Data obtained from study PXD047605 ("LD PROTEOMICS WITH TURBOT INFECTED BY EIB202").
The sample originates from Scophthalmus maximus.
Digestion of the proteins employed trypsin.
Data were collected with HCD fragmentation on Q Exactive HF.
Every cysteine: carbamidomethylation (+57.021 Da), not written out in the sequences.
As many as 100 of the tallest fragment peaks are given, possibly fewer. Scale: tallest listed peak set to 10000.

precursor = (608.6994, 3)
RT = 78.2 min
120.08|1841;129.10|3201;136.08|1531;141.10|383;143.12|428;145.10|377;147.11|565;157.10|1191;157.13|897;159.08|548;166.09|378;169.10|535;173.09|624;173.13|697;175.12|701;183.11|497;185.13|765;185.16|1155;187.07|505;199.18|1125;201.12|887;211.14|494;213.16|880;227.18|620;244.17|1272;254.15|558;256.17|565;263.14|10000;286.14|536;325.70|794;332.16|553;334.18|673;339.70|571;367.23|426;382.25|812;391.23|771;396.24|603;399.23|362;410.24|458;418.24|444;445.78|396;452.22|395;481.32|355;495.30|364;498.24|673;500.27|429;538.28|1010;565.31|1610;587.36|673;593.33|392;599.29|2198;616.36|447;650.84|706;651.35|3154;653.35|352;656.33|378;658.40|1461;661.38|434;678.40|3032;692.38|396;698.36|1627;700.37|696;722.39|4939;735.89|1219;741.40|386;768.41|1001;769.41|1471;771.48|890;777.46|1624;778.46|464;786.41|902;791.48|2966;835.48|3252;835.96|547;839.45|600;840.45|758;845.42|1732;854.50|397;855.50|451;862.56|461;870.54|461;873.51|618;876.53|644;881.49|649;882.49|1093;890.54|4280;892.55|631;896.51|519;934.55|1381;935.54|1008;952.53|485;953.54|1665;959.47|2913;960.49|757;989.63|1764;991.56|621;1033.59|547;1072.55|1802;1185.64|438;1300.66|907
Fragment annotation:
147.11,y1
244.17,y2
391.23,y3
538.28,y4
651.35,y5
722.39,y6
835.48,y7
418.24,y7(2+)
934.55,y8
227.18,b2
565.31,b5
678.40,b6
339.70,b6(2+)
791.48,b7
396.24,b7(2+)
890.54,b8
445.78,b8(2+)
989.63,b9
129.10,y1-H2O
587.36,y5-CH4SO
658.40,y6-CH4SO
771.48,y7-CH4SO
870.54,y8-CH4SO
661.38,b6-NH3
873.51,b8-NH3
199.18,a2
862.56,a8
332.16,int(AIM(ox))
452.22,int(LSHN)
120.08,Imm-F
Shortlist:
  ILSHNILVVLAIM(ox)FPK | 99%
Elemental formula: C87H146N20O20S | Explained intensity: 41% | Backbone bonds with an ion: 12 of 15 | From protein: Alpha-type globin (SMAX5B_020868, A0EZW6) | Species: Scophthalmus maximus | Residues the ladder does not order: S3-N5